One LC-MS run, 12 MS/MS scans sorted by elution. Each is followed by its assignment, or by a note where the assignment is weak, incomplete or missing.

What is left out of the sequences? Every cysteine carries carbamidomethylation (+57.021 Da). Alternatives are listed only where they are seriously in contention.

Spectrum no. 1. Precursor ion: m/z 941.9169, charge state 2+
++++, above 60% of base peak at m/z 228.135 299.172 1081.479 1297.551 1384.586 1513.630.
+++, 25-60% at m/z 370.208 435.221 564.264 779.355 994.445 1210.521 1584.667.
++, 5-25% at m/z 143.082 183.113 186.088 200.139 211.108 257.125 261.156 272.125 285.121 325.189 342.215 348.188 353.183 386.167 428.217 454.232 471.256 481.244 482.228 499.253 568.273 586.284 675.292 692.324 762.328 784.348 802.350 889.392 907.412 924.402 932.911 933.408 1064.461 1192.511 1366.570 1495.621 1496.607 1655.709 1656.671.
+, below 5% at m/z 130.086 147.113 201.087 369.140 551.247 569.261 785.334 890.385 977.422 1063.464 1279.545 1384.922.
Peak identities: none made
Plausible peptides: no peptide assigned
Observed mass: 1881.819 Da

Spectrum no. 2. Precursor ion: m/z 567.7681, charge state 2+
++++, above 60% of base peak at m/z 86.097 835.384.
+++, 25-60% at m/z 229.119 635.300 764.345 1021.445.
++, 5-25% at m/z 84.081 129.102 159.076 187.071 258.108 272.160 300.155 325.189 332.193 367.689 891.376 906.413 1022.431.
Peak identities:
| m/z | ion |
|---|---|
| 84.081 | immonium K-NH3 |
| 86.097 | immonium L/I |
| 129.102 | y1-H2O |
| 229.119 | b2 |
| 906.413 | y7 |
| 1021.445 | y8 |
Plausible peptides: {"IDDCHYAIK": 0.40}
Observed mass: 1133.522 Da

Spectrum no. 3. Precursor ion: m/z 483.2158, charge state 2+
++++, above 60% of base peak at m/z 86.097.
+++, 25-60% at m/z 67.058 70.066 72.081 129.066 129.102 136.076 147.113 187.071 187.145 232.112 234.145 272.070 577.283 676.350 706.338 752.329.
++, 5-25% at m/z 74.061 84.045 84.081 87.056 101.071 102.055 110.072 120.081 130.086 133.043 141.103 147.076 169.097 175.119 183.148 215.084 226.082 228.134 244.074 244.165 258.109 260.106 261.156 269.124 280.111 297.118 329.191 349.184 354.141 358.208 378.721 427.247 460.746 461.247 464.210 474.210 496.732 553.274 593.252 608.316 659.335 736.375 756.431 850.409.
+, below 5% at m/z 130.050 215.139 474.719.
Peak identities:
| m/z | ion |
|---|---|
| 72.081 | immonium V |
| 84.045 | immonium E-H2O |
| 84.081 | immonium K-NH3 |
| 86.097 | immonium L/I |
| 102.055 | a1 |
| 129.102 | y1-H2O |
| 130.086 | y1-NH3 |
| 133.043 | immonium C(cam) |
| 147.113 | y1 |
| 234.145 | y2 |
| 272.070 | b2-H2O |
| 474.210 | parent-H2O(2+) |
| 577.283 | y5 |
| 659.335 | y6-NH3 |
| 676.350 | y6 |
Plausible peptides: {"ECVDDISK": 0.75}
Observed mass: 964.417 Da

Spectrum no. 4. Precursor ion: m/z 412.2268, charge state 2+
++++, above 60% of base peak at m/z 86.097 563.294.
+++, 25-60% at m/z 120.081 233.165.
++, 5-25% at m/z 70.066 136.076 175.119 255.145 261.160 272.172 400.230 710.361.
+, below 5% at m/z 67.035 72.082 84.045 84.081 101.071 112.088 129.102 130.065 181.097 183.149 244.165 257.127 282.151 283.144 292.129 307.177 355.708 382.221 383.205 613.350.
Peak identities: none made
Plausible peptides: no peptide assigned
Observed mass: 822.439 Da

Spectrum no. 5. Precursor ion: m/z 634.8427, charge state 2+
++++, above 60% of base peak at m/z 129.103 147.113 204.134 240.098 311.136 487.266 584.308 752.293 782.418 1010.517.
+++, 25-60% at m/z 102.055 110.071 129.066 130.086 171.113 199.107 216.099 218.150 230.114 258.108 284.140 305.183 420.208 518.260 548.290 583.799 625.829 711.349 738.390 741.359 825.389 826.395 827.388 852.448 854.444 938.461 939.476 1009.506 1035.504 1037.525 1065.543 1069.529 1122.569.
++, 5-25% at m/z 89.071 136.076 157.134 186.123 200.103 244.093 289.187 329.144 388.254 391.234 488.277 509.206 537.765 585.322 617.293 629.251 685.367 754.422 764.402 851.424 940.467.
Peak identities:
| m/z | ion |
|---|---|
| 102.055 | immonium E |
| 129.103 | y1-H2O |
| 130.086 | y1-NH3 |
| 147.113 | y1 |
| 186.123 | y2-H2O |
| 204.134 | y2 |
| 487.266 | y4 |
| 625.829 | parent-H2O(2+) |
| 685.367 | y6 |
| 738.390 | y7-H2O |
| 754.422 | a7 |
| 764.402 | b7-H2O |
| 782.418 | b7 |
| 1065.543 | b9 |
| 1122.569 | b10 |
Plausible peptides: {"RENLAPTPWGK": 0.75}
Observed mass: 1267.671 Da

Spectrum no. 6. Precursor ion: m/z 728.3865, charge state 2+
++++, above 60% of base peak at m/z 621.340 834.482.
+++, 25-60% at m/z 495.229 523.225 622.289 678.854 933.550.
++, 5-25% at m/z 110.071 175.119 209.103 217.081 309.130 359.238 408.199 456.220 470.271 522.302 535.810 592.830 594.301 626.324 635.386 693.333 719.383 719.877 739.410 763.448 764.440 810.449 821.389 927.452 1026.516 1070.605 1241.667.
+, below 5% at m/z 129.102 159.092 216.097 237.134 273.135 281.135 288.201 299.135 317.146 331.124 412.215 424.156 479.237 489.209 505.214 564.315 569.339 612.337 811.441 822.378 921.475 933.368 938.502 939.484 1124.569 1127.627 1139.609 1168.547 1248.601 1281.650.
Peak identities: none made
Plausible peptides: no peptide assigned
Observed mass: 1454.758 Da

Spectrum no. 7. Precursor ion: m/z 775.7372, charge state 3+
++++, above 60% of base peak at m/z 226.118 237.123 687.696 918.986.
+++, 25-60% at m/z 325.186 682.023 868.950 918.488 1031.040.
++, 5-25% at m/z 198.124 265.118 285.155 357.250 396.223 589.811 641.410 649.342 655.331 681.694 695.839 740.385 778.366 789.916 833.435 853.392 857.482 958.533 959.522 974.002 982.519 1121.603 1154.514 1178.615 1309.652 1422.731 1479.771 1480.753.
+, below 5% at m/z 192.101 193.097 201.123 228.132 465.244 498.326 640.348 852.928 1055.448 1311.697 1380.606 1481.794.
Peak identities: none made
Plausible peptides: no reliable match
Observed mass: 2324.190 Da

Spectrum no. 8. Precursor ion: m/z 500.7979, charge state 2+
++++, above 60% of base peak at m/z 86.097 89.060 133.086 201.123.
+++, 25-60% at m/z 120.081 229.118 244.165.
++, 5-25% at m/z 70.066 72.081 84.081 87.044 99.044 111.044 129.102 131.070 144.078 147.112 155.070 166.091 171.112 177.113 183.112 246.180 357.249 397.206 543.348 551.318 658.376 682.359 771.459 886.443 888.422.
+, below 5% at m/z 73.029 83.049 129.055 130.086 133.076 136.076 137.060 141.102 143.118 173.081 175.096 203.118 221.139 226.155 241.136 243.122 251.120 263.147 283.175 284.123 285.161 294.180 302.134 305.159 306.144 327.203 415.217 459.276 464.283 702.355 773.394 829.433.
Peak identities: none made
Plausible peptides: unknown
Observed mass: 999.581 Da

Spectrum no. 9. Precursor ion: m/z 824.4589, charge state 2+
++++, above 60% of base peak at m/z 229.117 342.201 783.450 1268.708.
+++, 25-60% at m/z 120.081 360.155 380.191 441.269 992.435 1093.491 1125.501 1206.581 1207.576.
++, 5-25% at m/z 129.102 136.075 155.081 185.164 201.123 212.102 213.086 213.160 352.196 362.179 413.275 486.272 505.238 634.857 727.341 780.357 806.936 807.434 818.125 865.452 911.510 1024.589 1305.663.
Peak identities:
| m/z | ion |
|---|---|
| 120.081 | immonium F |
| 155.081 | b2 |
| 212.102 | b3 |
| 352.196 | a5 |
| 362.179 | b5-H2O |
| 380.191 | b5 |
| 486.272 | internal PFLQ |
| 634.857 | y11(2+) |
| 783.450 | y7 |
| 865.452 | b9 |
| 911.510 | y8 |
| 1024.589 | y9 |
| 1268.708 | y11 |
Plausible peptides: {"GPGPAPFLQPPPFGIR": 0.80}
Observed mass: 1646.903 Da

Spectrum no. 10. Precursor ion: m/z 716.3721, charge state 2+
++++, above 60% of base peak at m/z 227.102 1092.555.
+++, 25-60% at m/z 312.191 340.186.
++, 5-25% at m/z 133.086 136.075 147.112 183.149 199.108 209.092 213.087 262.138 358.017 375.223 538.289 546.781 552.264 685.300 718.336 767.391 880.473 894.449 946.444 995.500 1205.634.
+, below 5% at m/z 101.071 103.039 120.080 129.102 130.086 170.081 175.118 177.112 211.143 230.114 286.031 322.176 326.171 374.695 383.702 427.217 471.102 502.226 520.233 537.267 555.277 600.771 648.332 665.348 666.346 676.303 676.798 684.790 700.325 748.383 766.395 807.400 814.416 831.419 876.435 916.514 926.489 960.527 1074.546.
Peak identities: none made
Plausible peptides: not identified
Observed mass: 1430.730 Da

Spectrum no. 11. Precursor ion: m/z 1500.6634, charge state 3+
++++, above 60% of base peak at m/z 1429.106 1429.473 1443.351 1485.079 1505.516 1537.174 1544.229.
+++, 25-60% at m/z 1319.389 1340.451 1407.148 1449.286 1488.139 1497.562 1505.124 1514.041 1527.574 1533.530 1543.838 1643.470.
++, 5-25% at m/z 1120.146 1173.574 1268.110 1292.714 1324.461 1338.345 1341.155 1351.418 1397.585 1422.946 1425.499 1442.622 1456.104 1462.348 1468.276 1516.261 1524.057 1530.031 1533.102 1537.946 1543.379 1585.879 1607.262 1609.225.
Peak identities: none made
Plausible peptides: no confident match
Observed mass: 4498.968 Da

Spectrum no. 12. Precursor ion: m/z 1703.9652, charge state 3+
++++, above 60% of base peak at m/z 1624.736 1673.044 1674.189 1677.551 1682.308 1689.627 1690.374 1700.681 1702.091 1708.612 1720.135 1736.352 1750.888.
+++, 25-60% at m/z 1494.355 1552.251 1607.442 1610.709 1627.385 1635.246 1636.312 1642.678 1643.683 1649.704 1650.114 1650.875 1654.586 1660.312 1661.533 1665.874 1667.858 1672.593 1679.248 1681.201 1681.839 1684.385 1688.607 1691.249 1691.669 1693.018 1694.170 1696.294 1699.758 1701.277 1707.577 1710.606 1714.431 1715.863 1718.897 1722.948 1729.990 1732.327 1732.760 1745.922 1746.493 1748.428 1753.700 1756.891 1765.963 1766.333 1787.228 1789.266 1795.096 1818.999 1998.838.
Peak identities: none made
Plausible peptides: no confident match
Observed mass: 5108.874 Da

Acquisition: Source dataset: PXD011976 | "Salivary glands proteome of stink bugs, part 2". The biological material was derived from Nezara viridula. Salivary gland proteomes of two phytophagous stink bugs, the invasive brown marmorated stink bug and the native southern green stink bug, were characterised by LC-MS/MS to compare salivary protein functions relevant to plant-insect interactions. This part of the dataset holds the southern green stink bug sample. Sample conditions: material: salivary glands; sex and stage: mature female; extract: soluble protein extract, trypsin digest. Digestion: trypsin. The spectra were recorded on Q Exactive Plus.